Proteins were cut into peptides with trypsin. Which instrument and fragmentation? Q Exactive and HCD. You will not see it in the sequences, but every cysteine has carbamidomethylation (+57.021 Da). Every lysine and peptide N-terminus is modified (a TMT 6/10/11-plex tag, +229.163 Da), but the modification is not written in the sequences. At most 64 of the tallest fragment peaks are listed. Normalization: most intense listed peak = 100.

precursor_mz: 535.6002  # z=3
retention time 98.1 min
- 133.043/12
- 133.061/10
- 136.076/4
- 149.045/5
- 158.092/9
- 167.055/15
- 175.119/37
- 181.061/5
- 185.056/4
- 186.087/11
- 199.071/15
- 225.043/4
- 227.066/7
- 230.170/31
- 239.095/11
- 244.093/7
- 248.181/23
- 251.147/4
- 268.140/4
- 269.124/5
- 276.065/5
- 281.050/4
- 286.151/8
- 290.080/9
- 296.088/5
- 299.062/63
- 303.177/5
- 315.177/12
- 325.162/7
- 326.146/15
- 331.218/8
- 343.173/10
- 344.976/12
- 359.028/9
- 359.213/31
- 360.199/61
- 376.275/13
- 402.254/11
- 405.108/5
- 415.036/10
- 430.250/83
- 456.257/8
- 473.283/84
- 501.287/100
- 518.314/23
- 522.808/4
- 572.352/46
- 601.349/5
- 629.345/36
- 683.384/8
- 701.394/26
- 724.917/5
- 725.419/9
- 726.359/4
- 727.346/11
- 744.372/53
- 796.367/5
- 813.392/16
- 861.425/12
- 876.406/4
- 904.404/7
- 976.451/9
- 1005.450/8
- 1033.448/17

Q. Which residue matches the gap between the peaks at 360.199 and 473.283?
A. Observed difference: 113.084. Matching residue: leucine or isoleucine (L/I). Residue mass: 113.084.

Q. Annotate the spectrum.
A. imm(C(cam)) = 133.043; y1-NH3 = 158.092; y1 = 175.119; internal-GQ = 186.087; intact tag = 230.170; internal-QD = 244.093; internal-DC = 276.065; y2-NH3 = 286.151; internal-CE = 290.080; y2 = 303.177; a1 = 331.218; y3-NH3 = 343.173; b1 = 359.213; y3 = 360.199; a2 = 402.254; internal-DCE = 405.108; b2 = 430.250; y4-NH3 = 456.257; y4 = 473.283; b3 = 501.287; y5 = 572.352; a4 = 601.349; b4 = 629.345; y6-H2O = 683.384; y6 = 701.394; b5-H2O = 726.359; b5-NH3 = 727.346; b5 = 744.372; y7 = 861.425; a6 = 876.406; b6 = 904.404; y8 = 976.451; a7 = 1005.450; b7 = 1033.448

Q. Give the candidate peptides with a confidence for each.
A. EAAQDCEVLGQR [99%]

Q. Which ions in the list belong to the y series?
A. y1, y2, y3, y4, y5, y6, y7 and y8.

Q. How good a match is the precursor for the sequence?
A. By calculation the m/z is 535.6015, which means an error of -2.5 ppm.